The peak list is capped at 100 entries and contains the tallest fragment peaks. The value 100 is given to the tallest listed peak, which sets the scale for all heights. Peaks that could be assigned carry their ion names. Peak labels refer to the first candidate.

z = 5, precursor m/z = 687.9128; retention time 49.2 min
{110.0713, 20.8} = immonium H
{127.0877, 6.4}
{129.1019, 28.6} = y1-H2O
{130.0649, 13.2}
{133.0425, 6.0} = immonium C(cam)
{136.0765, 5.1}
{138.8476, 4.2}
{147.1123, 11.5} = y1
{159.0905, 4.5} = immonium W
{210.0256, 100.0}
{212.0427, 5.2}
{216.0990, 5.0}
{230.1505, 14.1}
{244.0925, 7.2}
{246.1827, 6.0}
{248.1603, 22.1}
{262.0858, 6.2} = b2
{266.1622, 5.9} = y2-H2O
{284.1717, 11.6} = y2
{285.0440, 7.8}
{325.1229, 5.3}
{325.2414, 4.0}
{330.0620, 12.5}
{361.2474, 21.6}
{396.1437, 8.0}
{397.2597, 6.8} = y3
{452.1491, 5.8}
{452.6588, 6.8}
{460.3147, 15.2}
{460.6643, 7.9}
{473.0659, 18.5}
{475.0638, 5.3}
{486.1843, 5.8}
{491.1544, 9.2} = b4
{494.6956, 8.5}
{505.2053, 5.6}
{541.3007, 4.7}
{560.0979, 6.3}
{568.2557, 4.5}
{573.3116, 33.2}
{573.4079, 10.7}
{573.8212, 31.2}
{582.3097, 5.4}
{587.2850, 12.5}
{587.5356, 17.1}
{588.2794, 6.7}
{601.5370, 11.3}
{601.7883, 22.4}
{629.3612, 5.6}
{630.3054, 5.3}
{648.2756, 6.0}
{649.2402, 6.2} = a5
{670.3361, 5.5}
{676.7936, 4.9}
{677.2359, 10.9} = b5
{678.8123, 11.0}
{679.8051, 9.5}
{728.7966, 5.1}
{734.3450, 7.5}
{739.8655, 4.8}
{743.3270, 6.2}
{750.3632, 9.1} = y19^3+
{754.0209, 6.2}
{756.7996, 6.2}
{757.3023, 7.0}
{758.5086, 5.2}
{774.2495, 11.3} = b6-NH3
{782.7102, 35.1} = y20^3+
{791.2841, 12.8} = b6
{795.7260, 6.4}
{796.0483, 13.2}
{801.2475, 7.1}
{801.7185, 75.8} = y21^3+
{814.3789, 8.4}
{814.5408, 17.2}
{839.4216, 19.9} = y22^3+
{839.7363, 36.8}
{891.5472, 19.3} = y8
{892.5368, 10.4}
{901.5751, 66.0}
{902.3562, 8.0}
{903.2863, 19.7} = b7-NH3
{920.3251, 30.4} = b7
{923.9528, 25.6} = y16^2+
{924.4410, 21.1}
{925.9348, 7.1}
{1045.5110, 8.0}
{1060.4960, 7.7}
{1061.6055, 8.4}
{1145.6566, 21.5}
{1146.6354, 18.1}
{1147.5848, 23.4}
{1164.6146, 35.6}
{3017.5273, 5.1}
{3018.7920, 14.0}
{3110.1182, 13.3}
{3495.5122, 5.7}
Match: TC(cam)DNWNEIGPC(cam)NKPC(cam)IAGC(cam)HC(cam)PANLVLHK, probable
Molecular formula: C143H223N45O44S5 | Cleavages seen: 13 of 28 | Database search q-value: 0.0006 | From protein: BMP-binding endothelial regulator protein (Bmper, Q8CJ69) | Position in protein: 645-673 | Taxon: Mus musculus | Precursor neutral mass: 3434.528 Da

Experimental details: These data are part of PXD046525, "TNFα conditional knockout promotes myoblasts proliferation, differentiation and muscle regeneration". Source species: Mus musculus. Proteins were proteolysed with trypsin. Instrument: Orbitrap Exploris 480 (fragmentation by HCD).